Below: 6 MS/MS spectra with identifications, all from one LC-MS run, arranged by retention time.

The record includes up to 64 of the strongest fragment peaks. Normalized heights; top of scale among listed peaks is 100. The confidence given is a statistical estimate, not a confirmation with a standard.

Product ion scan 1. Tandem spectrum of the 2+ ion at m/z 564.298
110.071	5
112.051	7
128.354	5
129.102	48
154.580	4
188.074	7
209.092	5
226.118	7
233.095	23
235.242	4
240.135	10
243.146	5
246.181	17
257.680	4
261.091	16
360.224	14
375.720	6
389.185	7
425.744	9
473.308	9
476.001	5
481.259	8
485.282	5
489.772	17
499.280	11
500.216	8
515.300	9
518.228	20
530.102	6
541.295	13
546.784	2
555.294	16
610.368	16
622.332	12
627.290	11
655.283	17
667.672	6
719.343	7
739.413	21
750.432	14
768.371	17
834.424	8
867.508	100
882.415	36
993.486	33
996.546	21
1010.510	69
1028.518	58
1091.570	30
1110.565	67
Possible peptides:
#1 MEKEHLNKV, 0.99
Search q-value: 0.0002
Measured neutral mass: 1126.581 Da
Peak annotations: imm H 110.071, a2 233.095, int(NK) 243.146, y2 246.181, b2 261.091, y3 360.224, b3 389.185, y7-NH3(2+) 425.744, y4 473.308, y8-H2O(2+) 489.772, b4-H2O 500.216, b4 518.228, precursor-H2O(2+) 555.294, y5 610.368, a5 627.290, b5 655.283, y6 739.413, b6 768.371, y7 867.508, b7 882.415, b8-NH3 993.486, y8 996.546, b8 1010.510

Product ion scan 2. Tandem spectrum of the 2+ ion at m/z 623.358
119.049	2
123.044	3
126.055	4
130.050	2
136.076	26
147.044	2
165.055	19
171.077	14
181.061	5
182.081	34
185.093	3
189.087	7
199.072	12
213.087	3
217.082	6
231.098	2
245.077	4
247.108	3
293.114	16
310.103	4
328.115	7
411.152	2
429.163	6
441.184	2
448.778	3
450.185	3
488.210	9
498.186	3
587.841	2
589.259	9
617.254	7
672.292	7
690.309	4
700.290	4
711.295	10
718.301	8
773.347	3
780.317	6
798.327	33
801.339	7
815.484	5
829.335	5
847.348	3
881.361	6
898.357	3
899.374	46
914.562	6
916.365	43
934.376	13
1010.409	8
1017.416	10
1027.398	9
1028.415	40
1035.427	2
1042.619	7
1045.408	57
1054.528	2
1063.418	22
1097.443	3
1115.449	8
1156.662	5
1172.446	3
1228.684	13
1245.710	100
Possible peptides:
#1 RPKSAFKVQNA, 0.90
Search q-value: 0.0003
Measured neutral mass: 1244.701 Da
Peak annotations: b8-H2O(2+) 448.778, b7 815.484, b8 914.562, b9 1042.619, b10 1156.662, precursor 1245.710
Probably co-isolated: ESETSREDEY (2+), giving y1 182.081, b2 217.082, b6 690.309, y5 711.295, y6 798.327, y7 899.374, b8 934.376, y8 1028.415, b9 1063.418, y9 1115.449

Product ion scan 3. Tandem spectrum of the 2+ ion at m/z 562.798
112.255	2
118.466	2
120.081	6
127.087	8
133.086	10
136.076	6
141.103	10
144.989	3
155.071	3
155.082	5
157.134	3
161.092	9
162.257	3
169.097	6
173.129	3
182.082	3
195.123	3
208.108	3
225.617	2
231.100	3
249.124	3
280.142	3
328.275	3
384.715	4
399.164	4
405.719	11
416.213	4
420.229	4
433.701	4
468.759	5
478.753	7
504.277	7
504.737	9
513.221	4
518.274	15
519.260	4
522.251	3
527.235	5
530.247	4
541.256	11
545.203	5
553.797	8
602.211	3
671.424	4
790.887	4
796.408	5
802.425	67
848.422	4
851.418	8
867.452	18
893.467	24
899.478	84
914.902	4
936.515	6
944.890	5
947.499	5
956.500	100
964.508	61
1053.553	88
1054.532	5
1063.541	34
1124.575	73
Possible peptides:
#1 APGPPGRSMLAA, 0.99
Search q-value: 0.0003
Measured neutral mass: 1123.581 Da
Peak annotations: int(PG-CO) 127.087, a2 141.103, int(PG) 155.082, y2 161.092, b2 169.097, b3-H2O 208.108, b5 420.229, y10(2+) 478.753, b11(2+) 518.274, precursor-H2O(2+) 553.797, y8 802.425, b9 851.418, y9 899.478, a10 936.515, y10 956.500, b10 964.508, y11 1053.553

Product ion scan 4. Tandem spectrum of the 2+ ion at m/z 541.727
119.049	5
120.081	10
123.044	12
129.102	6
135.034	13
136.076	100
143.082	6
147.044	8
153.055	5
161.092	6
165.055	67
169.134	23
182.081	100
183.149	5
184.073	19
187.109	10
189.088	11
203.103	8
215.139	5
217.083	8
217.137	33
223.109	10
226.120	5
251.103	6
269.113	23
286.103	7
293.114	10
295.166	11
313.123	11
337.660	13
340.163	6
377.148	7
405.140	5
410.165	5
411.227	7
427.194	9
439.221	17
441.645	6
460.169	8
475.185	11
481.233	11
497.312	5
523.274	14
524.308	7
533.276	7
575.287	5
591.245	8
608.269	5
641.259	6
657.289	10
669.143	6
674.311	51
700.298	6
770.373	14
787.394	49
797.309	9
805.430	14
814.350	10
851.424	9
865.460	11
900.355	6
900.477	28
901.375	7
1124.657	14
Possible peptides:
#1 IMDDPAGNSY, 0.90
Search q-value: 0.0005
Measured neutral mass: 1081.439 Da
Peak annotations: imm Y 136.076, y1 182.081, a2 217.137, int(PAG) 226.120, y2-H2O 251.103, y2 269.113, int(PAGN) 340.163, int(PAGNS) 427.194, b4 475.185, y6-NH3 591.245, y6 608.269, b7 700.298, b8-NH3 797.309, b9 901.375

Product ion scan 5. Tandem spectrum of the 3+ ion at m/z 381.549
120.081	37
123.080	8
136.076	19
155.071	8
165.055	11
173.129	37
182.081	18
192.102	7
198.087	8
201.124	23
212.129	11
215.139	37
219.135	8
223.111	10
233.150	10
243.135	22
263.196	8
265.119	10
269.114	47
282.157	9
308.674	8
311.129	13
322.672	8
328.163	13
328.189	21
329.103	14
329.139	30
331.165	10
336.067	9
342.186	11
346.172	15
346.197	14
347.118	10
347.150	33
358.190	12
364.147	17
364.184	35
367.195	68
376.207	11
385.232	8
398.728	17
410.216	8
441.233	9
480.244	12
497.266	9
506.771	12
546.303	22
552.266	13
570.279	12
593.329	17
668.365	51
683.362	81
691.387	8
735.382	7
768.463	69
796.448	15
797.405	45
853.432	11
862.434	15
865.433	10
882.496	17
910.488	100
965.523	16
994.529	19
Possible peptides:
#1 LEFRHLNTI, 0.99
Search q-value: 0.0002
Measured neutral mass: 1141.625 Da
Peak annotations: imm F 120.081, a2 215.139, y2 233.150, b2 243.135, b5(2+) 342.186, b6(2+) 398.728, int(FRH) 441.233, b8-H2O(2+) 497.266, b4 546.303, int(EFRH) 570.279, b5 683.362, b6 796.448, y7-H2O 882.496, b7 910.488

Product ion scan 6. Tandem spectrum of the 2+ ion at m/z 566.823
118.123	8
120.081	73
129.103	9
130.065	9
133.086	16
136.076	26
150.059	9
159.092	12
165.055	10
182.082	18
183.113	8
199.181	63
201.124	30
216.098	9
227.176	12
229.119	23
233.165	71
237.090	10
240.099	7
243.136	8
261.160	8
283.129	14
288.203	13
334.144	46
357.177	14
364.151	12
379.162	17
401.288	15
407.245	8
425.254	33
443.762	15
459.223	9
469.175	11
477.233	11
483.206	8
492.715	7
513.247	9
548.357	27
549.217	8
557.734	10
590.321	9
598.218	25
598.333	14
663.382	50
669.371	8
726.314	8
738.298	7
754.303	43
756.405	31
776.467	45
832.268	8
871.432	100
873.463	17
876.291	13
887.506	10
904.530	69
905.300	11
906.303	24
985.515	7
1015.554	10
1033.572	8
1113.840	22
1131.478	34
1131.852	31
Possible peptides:
#1 VEQLDFLRI, 0.99
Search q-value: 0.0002
Measured neutral mass: 1131.631 Da
Peak annotations: imm F 120.081, a2 201.124, b2 229.119, y2 288.203, b3 357.177, y3 401.288, y7-H2O(2+) 443.762, y4 548.357, y5 663.382, y6 776.467, y7-NH3 887.506, y7 904.530, y8-H2O 1015.554, y8 1033.572

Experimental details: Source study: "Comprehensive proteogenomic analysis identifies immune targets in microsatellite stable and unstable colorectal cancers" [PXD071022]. The specimen is from Homo sapiens. Conditions of this sample: material: primary tumor tissue (large intestine); clinical group: mucinous adenocarcinoma; extract: HLA class I peptides (W6/32 immunoprecipitation). The samples were not digested with a protease. The mass spectrometer was Orbitrap Ascend.